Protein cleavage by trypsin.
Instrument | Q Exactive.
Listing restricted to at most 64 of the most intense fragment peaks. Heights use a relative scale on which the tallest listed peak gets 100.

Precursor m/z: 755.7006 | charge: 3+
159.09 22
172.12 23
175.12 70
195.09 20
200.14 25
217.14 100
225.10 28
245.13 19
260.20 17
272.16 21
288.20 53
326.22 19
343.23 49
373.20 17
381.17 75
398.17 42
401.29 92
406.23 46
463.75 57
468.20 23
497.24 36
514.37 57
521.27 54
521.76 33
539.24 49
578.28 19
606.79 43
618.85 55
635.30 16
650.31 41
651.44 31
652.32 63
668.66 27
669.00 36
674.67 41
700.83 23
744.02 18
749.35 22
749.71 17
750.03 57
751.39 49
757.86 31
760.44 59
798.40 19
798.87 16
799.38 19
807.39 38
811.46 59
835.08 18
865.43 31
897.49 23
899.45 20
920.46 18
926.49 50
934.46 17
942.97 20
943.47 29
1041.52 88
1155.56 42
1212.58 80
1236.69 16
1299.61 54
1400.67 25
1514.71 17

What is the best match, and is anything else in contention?
WGHSAIVNTSGNN[+0.9840]DC[+57.0215]HIILR [near certain]

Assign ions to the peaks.
imm W (159.09) | y1 (175.12) | internal-GH (195.09) | internal-HS (225.10) | internal-SAI (272.16) | y2 (288.20) | y5 2+ (326.22) | b3 (381.17) | y3 (401.29) | y6 2+ (406.23) | y7 2+ (463.75) | b4 (468.20) | y4 (514.37) | b5 (539.24) | y9 2+ (578.28) | y10 2+ (606.79) | y11 2+ (650.31) | y5 (651.44) | b6 (652.32) | y18 3+ (674.67) | y12 2+ (700.83) | y13-NH3 2+ (749.35) | precursor-NH3 3+ (750.03) | b7 (751.39) | y13 2+ (757.86) | y14-NH3 2+ (798.87) | y14-NH3 2+ iso1 (799.38) | y14 2+ (807.39) | y6 (811.46) | b8 (865.43) | y16 2+ (899.45) | y7 (926.49) | y17-NH3 2+ (934.46) | y17 2+ (942.97) | y17 2+ iso1 (943.47) | y8 (1041.52) | y9 (1155.56) | y10 (1212.58) | y11 (1299.61) | y12 (1400.67) | y13 (1514.71)